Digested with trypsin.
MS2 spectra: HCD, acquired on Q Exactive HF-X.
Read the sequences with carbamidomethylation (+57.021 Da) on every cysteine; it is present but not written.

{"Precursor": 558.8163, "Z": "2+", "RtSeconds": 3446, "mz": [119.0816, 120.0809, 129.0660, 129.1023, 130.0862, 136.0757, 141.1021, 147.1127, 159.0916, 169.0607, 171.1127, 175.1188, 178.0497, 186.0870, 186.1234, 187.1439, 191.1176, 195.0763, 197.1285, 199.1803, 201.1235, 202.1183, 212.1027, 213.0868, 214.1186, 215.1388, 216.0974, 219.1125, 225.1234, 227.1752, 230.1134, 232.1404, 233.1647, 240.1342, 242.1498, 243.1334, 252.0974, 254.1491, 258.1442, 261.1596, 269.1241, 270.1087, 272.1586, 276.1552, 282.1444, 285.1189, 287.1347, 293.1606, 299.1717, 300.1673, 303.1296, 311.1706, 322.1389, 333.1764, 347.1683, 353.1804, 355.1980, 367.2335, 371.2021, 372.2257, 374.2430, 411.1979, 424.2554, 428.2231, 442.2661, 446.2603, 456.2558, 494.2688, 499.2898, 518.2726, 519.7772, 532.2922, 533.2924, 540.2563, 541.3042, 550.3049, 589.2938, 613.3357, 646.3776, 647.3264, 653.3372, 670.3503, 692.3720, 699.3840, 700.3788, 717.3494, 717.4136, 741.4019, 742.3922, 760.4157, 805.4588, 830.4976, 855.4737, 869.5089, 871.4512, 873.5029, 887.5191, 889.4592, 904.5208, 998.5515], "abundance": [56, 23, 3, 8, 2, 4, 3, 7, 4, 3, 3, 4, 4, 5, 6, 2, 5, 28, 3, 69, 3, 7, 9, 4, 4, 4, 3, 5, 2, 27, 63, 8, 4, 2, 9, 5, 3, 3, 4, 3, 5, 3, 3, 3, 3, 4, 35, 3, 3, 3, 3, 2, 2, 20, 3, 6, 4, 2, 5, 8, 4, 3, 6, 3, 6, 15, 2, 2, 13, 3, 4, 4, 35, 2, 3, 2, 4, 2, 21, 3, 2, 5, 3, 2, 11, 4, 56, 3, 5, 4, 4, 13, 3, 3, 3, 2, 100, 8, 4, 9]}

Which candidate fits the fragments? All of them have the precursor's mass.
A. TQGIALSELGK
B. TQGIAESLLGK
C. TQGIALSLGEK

(C)
Totals of matched b and y ions: 9 for A, 7 for B and 11 for C.

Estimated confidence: 0.99
Peak identities: y1-18 (129.1023), y1-17 (130.0862), y1 (147.1127), int. GI (171.1127), int. QG (186.0870), int. LS (201.1235), a2 (202.1183), b2-18 (212.1027), b2-17 (213.0868), b2 (230.1134), int. GIA (242.1498), int. ALS-18 (254.1491), y2-18 (258.1442), b3-18 (269.1241), b3-17 (270.1087), int. ALS (272.1586), y2 (276.1552), b3 (287.1347), int. QGI (299.1717), y3 (333.1764), y4 (446.2603), y10-18^2+ (499.2898), y5 (533.2924), p-17^2+ (550.3049), y6 (646.3776), y7 (717.4136), y8 (830.4976), y9-18 (869.5089), y9 (887.5191), y10-17 (998.5515)